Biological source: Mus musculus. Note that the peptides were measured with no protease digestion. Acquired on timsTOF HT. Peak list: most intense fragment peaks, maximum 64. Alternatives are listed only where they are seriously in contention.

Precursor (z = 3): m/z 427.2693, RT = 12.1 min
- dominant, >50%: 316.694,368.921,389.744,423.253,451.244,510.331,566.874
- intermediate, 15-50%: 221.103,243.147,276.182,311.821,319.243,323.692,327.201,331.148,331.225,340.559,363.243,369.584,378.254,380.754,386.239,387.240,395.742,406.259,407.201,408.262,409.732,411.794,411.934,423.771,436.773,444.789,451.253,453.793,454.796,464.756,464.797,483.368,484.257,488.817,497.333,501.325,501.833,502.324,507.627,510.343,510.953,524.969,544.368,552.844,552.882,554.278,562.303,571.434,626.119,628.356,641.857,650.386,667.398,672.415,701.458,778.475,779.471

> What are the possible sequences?
RFFKAKKLIE, almost certain

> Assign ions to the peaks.
276.182 is a2, 389.744 is b6(2+), 423.253 is a3, 444.789 is b7-H2O(2+), 451.244 is b3, 453.793 is b7(2+), 483.368 is int KKLI, 488.817 is y8(2+), 501.325 is b8-H2O(2+), 502.324 is y4, 510.331 is b8(2+), 562.303 is b4-NH3, 566.874 is b9(2+), 650.386 is b5, 701.458 is y6, 778.475 is b6

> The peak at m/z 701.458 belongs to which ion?
The identity of the m/z 701.458 peak is y6: the last 6 residues (AKKLIE), charge 1+.

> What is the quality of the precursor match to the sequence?
Computed m/z 427.2677, giving +3.8 ppm error.

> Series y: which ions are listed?
y4, y6 and y8.